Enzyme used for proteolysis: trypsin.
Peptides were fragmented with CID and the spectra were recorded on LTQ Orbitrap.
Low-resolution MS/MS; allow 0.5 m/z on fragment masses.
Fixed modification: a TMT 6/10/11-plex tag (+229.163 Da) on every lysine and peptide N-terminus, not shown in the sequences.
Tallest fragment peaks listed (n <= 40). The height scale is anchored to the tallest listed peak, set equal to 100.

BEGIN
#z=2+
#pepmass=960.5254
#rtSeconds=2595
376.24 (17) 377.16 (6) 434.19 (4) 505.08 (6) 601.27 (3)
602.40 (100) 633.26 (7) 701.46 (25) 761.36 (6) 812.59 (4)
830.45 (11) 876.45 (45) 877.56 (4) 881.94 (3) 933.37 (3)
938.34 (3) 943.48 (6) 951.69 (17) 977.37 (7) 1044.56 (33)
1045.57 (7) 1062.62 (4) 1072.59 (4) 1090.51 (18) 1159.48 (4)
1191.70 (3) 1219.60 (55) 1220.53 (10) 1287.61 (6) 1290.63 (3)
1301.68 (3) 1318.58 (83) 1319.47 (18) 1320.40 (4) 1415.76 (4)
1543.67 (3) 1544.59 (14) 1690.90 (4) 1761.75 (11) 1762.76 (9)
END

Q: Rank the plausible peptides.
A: FGAQQDTIEVPEK (99%)

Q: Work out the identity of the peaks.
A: y1 at 376.24, b1 at 377.16, b2 at 434.19, y3 at 602.40, b4 at 633.26, y4 at 701.46, b5 at 761.36, y5 at 830.45, b6 at 876.45, b6 M+1 at 877.56, y6 at 943.48, prec-H2O++ at 951.69, b7 at 977.37, y7 at 1044.56, y7 M+1 at 1045.57, b8-H2O at 1072.59, b8 at 1090.51, y8 at 1159.48, b9 at 1219.60, b9 M+1 at 1220.53, y9 at 1287.61, a10 at 1290.63, b10-NH3 at 1301.68, b10 at 1318.58, b10 M+1 at 1319.47, y12 at 1543.67, b12 at 1544.59

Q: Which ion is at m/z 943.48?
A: The peak at m/z 943.48 belongs to y6, i.e. the last 6 residues (IEVPEK), charge 1+.

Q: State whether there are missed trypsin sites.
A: None.